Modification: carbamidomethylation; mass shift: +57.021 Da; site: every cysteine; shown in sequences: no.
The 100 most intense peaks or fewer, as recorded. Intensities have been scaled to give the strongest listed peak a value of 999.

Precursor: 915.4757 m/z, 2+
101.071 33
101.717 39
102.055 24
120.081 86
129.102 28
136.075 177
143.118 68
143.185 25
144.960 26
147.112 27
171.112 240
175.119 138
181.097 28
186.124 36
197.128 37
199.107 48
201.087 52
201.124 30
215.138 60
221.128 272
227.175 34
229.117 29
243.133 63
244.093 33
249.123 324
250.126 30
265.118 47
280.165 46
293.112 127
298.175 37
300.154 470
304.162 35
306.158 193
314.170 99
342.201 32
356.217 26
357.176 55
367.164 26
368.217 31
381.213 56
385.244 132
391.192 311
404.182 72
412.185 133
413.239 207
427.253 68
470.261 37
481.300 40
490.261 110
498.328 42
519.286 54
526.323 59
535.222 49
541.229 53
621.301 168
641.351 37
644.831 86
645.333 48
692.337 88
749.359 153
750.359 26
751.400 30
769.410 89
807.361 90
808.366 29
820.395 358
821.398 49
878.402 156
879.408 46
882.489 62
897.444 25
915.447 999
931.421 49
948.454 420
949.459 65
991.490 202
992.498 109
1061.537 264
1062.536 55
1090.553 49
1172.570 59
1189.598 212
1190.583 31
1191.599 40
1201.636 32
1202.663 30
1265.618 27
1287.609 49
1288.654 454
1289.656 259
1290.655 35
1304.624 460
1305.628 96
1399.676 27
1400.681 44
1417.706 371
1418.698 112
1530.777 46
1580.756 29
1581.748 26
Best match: VAEILDQLQAQMVSER - confident
Modifications: none
Chemical formula: C77H132N22O27S
Calculated mass: 1828.9353 Da
Explained intensity: 53%
Cleavages seen: 14 of 15
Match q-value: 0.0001
Species: Marchantia polymorpha
Measured neutral mass: 1828.937 Da
Order not shown by the fragments: V1-A2
Fragment assignments: 300.154: b3; 1304.624: y11; 948.454: y8; 1417.706: y12; 820.395: y7; 391.192: y3; 1061.537: y9; 171.112: b2; 1189.598: y10; 413.239: b4; 621.301: y5; 749.359: y6; 175.119: y1; 385.244: a4; 1418.698: y12 13C; 490.261: y4; 314.170: internal AEI; 1305.628: y11 13C; 769.410: b7; 427.253: internal AEIL; 143.118: a2; 949.459: y8 13C; 243.133: internal EI; 882.489: b8; 215.138: internal EI-CO; 1172.570: y10-NH3; 526.323: b5; 1062.536: y9 13C; 357.176: internal LDQ; 201.087: internal AE; 821.398: y7 13C; 931.421: y8-NH3; 1530.777: y13; 1400.681: y12-NH3; 498.328: a5; 641.351: b6; 470.261: internal ILDQ; 304.162: y2; 227.175: internal IL; 244.093: internal DQ; 101.071: Imm-Q; 342.201: internal ILD; 201.124: internal LD-CO; 751.400: b7-H2O; 229.117: internal LD; 750.359: y6 13C; 356.217: internal EIL; 102.055: Imm-E

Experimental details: The material is from Marchantia polymorpha. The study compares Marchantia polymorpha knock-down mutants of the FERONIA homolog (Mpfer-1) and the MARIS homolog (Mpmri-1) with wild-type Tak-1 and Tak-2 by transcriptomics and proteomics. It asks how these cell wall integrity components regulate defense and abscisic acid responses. Experimental condition: run type: fraction series; material: thallus with rhizoids; pooled conditions: Tak-1, Tak-2, Mpfer-1, Mpmri-1; extract: strong cation exchange fractionation; fraction: SCX fraction 7. Proteolysis: trypsin. Recorded with HCD fragmentation (instrument: Q Exactive Plus).